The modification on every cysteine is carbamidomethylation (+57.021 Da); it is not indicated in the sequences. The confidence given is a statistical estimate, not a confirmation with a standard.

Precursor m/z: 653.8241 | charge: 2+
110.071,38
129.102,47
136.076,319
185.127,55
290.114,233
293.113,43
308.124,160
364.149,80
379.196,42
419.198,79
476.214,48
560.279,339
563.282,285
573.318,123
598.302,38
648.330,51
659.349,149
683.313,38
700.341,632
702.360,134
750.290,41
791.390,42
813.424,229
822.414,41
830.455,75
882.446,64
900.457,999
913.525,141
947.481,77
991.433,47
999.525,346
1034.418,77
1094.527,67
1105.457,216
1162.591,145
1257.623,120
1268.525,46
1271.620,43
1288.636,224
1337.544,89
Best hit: GSYVSIHSSGFR(+10)
Conf.: 0.99
Not ruled out: none
Formula: C51[13C]6H85N13[15N]4O18
Error: -0.4 ppm
Matched intensity: 59%
Backbone bonds with an ion: 7 of 11
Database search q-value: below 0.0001
Precursor neutral mass: 1305.634 Da
Order not fixed by the main ion series: G1-S2, S8-F11
Peak annotations: y8 = 900.457 | y6 = 700.341 | y9 = 999.525 | imm. Y = 136.076 | y5 = 563.282 | b3-H2O = 290.114 | y7 = 813.424 | b3 = 308.124 | y10 = 1162.591 | y8-H2O = 882.446 | y1 = 185.127 | b5-H2O = 476.214 | imm. H = 110.071 | y6-NH3 = 683.313

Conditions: The analysed material came from Homo sapiens. Sample conditions: strain: Jurkat T cells with heavy-labelled Raji B cells; material: PD-1-OST affinity-purified complexes from cell lysate; extract: Strep-Tactin affinity purification. Protein cleavage by trypsin. Spectra were acquired on Orbitrap Fusion Lumos. Note that fragments of known charge are reported as if singly charged.